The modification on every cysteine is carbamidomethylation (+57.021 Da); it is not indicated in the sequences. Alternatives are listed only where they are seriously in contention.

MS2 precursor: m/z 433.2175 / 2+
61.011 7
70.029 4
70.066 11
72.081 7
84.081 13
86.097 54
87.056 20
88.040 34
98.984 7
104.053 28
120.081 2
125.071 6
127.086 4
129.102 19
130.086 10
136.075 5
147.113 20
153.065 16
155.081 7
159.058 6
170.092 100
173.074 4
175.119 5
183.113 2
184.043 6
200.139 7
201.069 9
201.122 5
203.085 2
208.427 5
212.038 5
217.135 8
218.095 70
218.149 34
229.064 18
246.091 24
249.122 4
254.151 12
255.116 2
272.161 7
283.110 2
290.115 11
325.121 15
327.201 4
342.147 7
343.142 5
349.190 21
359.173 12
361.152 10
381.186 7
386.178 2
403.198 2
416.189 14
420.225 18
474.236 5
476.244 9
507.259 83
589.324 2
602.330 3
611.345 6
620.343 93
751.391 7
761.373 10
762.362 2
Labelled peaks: 147.113 = y1 +K, 218.149 = y2 +A, 349.190 = y3 +M, 420.225 = y4 +A, 507.259 = y5 +S, 620.343 = y6 +L, 751.391 = y7 +M, 246.091 = b2 +NM, 359.173 = b3 +L, 129.102 = y1-H2O, 130.086 = y1-NH3, 200.139 = y2-H2O, 201.122 = y2-NH3, 403.198 = y4-NH3, 602.330 = y6-H2O, 229.064 = b2-NH3, 342.147 = b3-NH3, 87.056 = a1, 218.095 = a2, 203.085 = int. AM, 254.151 = int. LSA-H2O, 272.161 = int. LSA, 290.115 = int. SAM, 361.152 = int. SAMA, 84.081 = immonium K-NH3, 86.097 = immonium L/I, 104.053 = immonium M
Rank 1: NMLSAMAK [0.99]
Molecular formula: C35H64N10O11S2
Error: +0.8 ppm
Measured neutral mass: 864.420 Da
Residues the ladder does not order: none

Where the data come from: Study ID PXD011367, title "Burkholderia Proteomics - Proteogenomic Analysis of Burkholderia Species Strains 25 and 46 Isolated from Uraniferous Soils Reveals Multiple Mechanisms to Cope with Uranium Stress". Species of origin: Burkholderia sp. H5.7(2011). Conditions of this sample: strain: SRS-46; genome: SAMN08567954; material: cells; treatment: untreated (no uranium); dose: 0 µM uranium; time: 1 day; medium: 4 M medium with 0.04% yeast extract. The enzyme used for digestion was trypsin. Instrument used: Q Exactive.